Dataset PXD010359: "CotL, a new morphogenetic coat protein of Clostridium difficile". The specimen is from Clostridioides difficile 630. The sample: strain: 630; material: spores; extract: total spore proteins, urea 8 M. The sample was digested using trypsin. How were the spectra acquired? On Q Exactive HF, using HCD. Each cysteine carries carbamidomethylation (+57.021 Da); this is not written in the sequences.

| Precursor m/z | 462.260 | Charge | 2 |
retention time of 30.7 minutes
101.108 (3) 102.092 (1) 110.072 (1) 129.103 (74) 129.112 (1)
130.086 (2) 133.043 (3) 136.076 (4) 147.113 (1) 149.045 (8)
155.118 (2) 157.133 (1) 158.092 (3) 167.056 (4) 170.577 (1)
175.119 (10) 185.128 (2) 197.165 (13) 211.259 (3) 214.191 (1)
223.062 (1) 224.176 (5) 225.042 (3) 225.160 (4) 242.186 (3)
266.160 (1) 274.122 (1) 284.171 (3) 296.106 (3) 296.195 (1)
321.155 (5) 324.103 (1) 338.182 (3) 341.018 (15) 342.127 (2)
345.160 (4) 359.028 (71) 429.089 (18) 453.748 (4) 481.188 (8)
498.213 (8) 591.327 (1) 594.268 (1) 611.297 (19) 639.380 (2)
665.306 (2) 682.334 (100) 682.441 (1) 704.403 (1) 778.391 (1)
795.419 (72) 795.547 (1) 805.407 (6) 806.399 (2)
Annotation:
175.119  y1
338.182  y2
498.213  y3
611.297  y4
682.334  y5
795.419  y6
242.186  b2
158.092  y1-17
321.155  y2-17
481.188  y3-17
594.268  y4-17
665.306  y5-17
778.391  y6-17
224.176  b2-18
225.160  b2-17
296.195  b3-17
101.108  a1
214.191  a2
453.748  precursor-17^2
157.133  internal-LA-28
185.128  internal-LA
274.122  internal-LC
296.106  internal-CY-28
324.103  internal-CY
345.160  internal-ALC
129.112  Imm-R
133.043  Imm-C(cam)
136.076  Imm-Y
Sequence: KLALCYR
Chance of being right: 99%
PTMs: only the fixed ones; Explained intensity: 53%; Protein's organism: Clostridioides difficile; Observed mass: 922.505 Da; Residues the ladder does not order: none